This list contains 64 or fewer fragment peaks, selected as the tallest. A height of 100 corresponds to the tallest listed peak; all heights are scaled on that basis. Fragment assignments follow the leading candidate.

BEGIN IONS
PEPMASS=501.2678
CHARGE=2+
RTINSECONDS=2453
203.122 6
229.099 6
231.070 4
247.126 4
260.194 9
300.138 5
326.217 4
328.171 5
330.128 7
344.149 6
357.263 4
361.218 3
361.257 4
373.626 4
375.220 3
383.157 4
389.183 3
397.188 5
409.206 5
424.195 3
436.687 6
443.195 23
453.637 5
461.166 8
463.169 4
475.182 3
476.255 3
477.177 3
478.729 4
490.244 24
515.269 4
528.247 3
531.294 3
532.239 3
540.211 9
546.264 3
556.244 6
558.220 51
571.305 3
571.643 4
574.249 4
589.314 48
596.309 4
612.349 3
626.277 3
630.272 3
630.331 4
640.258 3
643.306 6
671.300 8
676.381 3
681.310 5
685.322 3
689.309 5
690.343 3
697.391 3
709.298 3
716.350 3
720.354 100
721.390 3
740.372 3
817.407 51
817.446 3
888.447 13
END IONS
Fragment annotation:
260.194: y2 +IK
375.220: y3 +D
490.244: y4 +D
589.314: y5 +V
720.354: y6 +M
817.407: y7 +P
409.206: y7(2+)
888.447: y8 +A
571.305: y5-18
229.099: internal PM
330.128: internal VDD
443.195: internal PMVD
461.166: internal MVDD
558.220: internal PMVDD
671.300: internal PMVDDI
Best hit: IAPMVDDIK
How sure: 99%
PTMs: none | Elemental formula: C44H76N10O14S | Calculated monoisotopic mass: 1000.5263 Da | Mass error: -5.3 ppm | Share of listed intensity explained: 65% | From protein: Apolipoprotein A-Ib (apoa1b, A0A8C9ZIM2) | Protein positions: 236-244 | Observed mass: 1000.521 Da | Order not shown by the fragments: I8-K9

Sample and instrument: enzyme=trypsin. Measurements were performed with timsTOF Pro as the instrument.